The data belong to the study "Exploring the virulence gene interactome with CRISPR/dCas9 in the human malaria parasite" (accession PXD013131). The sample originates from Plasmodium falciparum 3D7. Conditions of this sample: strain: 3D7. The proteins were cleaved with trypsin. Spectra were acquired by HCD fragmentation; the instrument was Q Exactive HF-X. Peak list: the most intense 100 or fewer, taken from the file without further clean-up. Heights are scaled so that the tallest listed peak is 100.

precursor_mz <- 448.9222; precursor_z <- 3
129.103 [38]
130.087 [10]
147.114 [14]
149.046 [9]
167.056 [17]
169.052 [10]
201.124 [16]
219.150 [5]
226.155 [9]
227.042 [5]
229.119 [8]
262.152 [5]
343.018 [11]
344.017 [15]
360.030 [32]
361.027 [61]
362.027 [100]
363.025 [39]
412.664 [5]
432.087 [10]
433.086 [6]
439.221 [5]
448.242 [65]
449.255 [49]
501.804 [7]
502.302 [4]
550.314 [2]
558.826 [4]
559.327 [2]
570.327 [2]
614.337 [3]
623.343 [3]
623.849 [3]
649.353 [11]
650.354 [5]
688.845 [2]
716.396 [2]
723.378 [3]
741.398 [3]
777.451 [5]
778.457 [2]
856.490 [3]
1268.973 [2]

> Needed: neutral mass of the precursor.
By the relation M = (m/z − 1.00728) × 3, M is 1343.745 Da.

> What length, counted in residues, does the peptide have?
The peptide is 11 residues long.

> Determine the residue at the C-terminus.
Lysine [K].

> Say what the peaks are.
y1-H2O at 129.103; y1-NH3 at 130.087; y1 at 147.114; a2 at 201.124; b2 at 229.119; y3 at 439.221; y8^2 at 501.804; y8^2+i at 502.302; y9-NH3^2 at 550.314; y9^2 at 558.826; y9^2+i at 559.327; y10-H2O^2 at 614.337; y10^2 at 623.343; y10^2+i at 623.849; y5 at 649.353; y5+i at 650.354; y6 at 777.451; y6+i at 778.457

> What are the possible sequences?
VENPKKPIYEK, 0.99

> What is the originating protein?
MORN repeat protein, putative (PF3D7_1461400, Q8IKL8), residues 11 to 21.

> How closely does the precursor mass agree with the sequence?
The error is -0.1 ppm relative to the theoretical m/z of 448.9222.

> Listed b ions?
b2.

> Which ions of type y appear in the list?
y1, y3, y5, y6, y8, y9 and y10.